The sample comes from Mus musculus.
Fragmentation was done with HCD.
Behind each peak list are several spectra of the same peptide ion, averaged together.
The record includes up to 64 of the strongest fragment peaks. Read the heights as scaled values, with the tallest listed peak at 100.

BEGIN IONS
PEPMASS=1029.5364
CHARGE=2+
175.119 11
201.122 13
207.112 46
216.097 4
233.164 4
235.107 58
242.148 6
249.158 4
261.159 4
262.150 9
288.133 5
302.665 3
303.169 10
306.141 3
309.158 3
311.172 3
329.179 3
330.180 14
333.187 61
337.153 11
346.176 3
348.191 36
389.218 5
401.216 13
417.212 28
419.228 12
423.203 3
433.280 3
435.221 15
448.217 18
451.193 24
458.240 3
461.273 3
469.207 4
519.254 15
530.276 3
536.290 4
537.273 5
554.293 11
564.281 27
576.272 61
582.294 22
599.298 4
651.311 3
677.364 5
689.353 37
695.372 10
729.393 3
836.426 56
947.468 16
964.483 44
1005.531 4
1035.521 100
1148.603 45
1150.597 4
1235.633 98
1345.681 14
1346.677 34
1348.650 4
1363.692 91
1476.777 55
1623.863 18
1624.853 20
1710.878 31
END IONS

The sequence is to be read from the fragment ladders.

Precursor m/z 1029.5364 at 2+ works out to 2057.058 Da neutral mass.

y ladder, read from the C-terminal end, beginning with water plus a proton (19.018):
y1 175.119: +156.101 = R
y2 262.150: +87.031 = S
y3 333.187: +71.037 = A
y4 448.217: +115.030 = D
y5 519.254: +71.037 = A
y6 576.272: +57.018 = G
y7 689.353: +113.081 = L/I
y8 836.426: +147.073 = F
y9 964.483: +128.057 = Q
y10 1035.521: +71.038 = A
y11 1148.603: +113.082 = L/I
y12 1235.633: +87.030 = S
y13 1363.692: +128.059 = Q
y14 1476.777: +113.085 = L/I
y16 1710.878: +234.101 = perhaps A + Y, or F + S, or H + P (order unknown)
Step from the last y ion to MH+: 347.19 = an open gap

From a start of one proton (1.007), the b ions read from the N-terminal end:
b2 235.107: +234.100 = perhaps A + Y, or F + S, or H + P (order unknown)
b3 348.191: +113.084 = L/I
b4 435.221: +87.030 = S
b5 582.294: +147.073 = F
b6 695.372: +113.078 = L/I

Together the steps give [gap 234.100]LSFLQSLAQFLGADASR, with each open stretch written as its mass. Read L as L or I.

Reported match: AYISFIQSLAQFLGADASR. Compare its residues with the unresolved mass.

- AY: calculated 234.100, observed 234.100
The whole peptide comes to 2057.058 Da, against 2057.058 measured.

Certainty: confident, 99%
Peak labels: y1 = 175.119 | internal-IS = 201.122 | a2 = 207.112 | internal-QS = 216.097 | internal-FI-28 = 233.164 | b2 = 235.107 | internal-IQ = 242.148 | internal-FI = 261.159 | y2 = 262.150 | internal-IQS-18 = 311.172 | internal-IQS = 329.179 | b3-18 = 330.180 | y3 = 333.187 | b3 = 348.191 | internal-FIQ = 389.218 | b4-18 = 417.212 | b4 = 435.221 | y4 = 448.217 | internal-ISFI = 461.273 | y5 = 519.254 | a5 = 554.293 | b5-18 = 564.281 | y6 = 576.272 | b5 = 582.294 | b6-18 = 677.364 | y7 = 689.353 | b6 = 695.372 | y8 = 836.426 | y9 = 964.483 | b9-18 = 1005.531 | y10 = 1035.521 | y11 = 1148.603 | y12 = 1235.633 | y13-18 = 1345.681 | y13-17 = 1346.677 | y13 = 1363.692 | y14 = 1476.777 | y16 = 1710.878